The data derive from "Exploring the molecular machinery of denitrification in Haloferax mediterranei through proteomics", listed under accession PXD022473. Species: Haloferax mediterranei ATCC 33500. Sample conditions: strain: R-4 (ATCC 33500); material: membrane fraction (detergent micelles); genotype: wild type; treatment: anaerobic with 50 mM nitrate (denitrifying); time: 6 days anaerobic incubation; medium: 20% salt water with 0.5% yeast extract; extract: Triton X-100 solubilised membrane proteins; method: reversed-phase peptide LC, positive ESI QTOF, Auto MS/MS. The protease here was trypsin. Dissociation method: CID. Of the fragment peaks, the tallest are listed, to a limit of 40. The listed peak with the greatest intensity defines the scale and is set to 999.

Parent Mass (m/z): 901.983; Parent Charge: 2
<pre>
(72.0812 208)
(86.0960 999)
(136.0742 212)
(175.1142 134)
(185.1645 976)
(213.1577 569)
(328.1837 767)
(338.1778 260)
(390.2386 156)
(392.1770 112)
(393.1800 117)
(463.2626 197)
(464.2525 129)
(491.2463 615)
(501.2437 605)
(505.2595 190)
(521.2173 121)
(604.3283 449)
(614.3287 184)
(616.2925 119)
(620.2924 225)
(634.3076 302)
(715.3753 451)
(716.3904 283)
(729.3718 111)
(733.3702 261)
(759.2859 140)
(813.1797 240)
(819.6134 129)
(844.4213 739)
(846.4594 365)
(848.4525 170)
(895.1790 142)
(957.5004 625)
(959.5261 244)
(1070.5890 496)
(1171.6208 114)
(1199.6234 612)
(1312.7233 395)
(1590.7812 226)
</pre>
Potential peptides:
- IVDYLELLETLYYR (0.99)
Formula: C86H131N17O25
Calculated monoisotopic mass: 1801.9502 Da
Intensity explained: 80%
Bonds covered: 11 of 13
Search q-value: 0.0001
Protein match: Cytochrome B6 (petB, I3R2S4)
Residues: 40-53
Taxon: Haloferax mediterranei
Neutral mass: 1801.951 Da
Stretches of unproven order: I1-V2, Y13-R14
Ions assigned: 72.0812 = imm(V) | 86.0960 = imm(L/I) | 136.0742 = imm(Y) | 185.1645 = a2 | 213.1577 = b2 | 328.1837 = b3 | 338.1778 = y2 | 392.1770 = internal-DYL | 491.2463 = b4 | 501.2437 = y3 | 521.2173 = internal-DYLE | 604.3283 = b5 | 614.3287 = y4 | 715.3753 = y5 | 729.3718 = y11-18^2+ | 733.3702 = b6 | 844.4213 = y6 | 846.4594 = b7 | 957.5004 = y7 | 959.5261 = b8 | 1070.5890 = y8 | 1171.6208 = b10-18 | 1199.6234 = y9 | 1312.7233 = y10 | 1590.7812 = y12